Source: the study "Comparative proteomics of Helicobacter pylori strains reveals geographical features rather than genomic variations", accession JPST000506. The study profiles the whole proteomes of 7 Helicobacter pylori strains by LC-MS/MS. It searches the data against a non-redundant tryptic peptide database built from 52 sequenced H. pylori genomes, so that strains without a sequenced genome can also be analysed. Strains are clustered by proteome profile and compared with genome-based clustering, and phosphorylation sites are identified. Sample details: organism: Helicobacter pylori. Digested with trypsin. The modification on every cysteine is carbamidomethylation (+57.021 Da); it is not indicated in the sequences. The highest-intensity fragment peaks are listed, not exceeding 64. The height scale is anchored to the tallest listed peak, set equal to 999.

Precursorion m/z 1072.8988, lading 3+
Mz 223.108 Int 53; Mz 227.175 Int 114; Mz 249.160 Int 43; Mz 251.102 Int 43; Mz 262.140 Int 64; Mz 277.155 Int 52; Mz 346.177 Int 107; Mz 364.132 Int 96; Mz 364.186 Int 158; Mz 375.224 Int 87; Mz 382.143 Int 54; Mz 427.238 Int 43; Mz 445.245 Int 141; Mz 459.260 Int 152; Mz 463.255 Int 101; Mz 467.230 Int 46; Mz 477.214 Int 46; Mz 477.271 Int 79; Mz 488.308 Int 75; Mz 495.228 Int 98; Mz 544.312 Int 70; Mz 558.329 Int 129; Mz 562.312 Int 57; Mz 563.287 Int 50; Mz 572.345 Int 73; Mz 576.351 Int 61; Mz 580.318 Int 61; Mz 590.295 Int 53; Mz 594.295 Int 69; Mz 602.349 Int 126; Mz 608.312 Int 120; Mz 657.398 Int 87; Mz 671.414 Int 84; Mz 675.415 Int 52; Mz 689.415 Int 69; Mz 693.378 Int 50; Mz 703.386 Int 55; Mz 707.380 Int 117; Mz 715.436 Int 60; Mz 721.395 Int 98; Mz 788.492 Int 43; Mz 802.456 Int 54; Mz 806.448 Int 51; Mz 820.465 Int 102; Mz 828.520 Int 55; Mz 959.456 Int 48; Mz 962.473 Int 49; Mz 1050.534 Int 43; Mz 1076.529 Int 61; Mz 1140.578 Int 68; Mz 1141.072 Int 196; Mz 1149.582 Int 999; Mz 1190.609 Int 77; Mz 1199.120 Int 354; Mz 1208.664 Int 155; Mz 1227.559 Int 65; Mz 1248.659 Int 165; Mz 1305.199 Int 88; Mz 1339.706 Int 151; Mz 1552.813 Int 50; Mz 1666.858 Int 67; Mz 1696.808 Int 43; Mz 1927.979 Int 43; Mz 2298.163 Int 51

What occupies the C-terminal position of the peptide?
It is lysine (K).

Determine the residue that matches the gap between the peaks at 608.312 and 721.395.
The spacing comes out at 113.083. That corresponds to leucine or isoleucine (L/I), residue mass 113.084.

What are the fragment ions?
262.140 y2 +DK, 375.224 y3 +L, 488.308 y4 +L, 602.349 y5 +N, 715.436 y6 +L, 828.520 y7 +L, 1208.664 y11, 1339.706 y12 +M, 1552.813 y14 +NV, 1666.858 y15 +N, 1927.979 y17 +NF, 1050.534 y19²⁺ +TA, 2298.163 y21 +PT, 1149.582 y21²⁺, 1199.120 y22²⁺ +V, 1248.659 y23²⁺ +V, 1305.199 y24²⁺ +L, 227.175 b2 +LL, 445.245 b4 +MS, 608.312 b5 +Y, 721.395 b6 +L, 820.465 b7 +V, 1140.578 y21-H2O²⁺, 1141.072 y21-NH3²⁺, 1190.609 y22-NH3²⁺, 427.238 b4-H2O, 590.295 b5-H2O, 703.386 b6-H2O, 802.456 b7-H2O, 580.318 a5, 223.108 int SY-CO, 249.160 int YL-CO, 251.102 int SY, 277.155 int YL, 346.177 int SYL-H2O, 364.132 int MSY-H2O, 364.186 int SYL, 382.143 int MSY, 463.255 int SYLV, 495.228 int LMSY

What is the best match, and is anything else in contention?
LLMSYLVVPTTANFNNVMHGGELLNLLDK, secure, 99%

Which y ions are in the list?
y2, y3, y4, y5, y6, y7, y11, y12, y14, y15, y17, y19, y21, y22, y23 and y24.